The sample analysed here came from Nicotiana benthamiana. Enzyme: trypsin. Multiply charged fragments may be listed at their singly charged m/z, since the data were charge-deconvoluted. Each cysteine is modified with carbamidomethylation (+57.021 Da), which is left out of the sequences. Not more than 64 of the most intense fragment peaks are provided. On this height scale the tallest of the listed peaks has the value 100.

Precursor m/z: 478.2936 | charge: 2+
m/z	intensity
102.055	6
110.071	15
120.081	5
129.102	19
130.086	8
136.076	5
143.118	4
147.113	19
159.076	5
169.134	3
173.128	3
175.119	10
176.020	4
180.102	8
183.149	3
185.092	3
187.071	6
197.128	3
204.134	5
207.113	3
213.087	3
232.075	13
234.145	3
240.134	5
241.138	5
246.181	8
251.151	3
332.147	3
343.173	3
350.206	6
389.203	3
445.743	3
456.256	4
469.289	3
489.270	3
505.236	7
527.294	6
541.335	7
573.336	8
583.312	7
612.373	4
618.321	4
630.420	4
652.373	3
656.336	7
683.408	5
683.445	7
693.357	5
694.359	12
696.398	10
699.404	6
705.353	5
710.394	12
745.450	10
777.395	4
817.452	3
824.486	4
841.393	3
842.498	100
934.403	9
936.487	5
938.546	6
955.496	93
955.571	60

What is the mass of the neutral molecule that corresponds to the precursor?
With 1.00728 as the proton mass, (m/z − 1.00728) × 2 = 954.573 Da.

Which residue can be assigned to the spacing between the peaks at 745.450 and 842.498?
Peak-to-peak difference 97.048; matches proline (P), residue mass 97.053.

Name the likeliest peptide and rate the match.
IPDKEILK (firm, 99%)

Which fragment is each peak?
147.113 y1, 630.420 y5, 745.450 y6, 842.498 y7, 583.312 b5, 696.398 b6, 129.102 y1-H2O, 130.086 y1-NH3, 824.486 y7-H2O, 183.149 a2, 469.289 parent-H2O 2+, 102.055 E immonium

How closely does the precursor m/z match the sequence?
Calculation gives m/z 478.2948, hence an error of -2.4 ppm.

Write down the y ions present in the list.
y1, y5, y6 and y7.

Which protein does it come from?
S-adenosylmethionine synthase (LOC104240229, A0A1U7XUI2, Nicotiana sylvestris), residues 328 to 335; number of other genes with the same peptide: 3.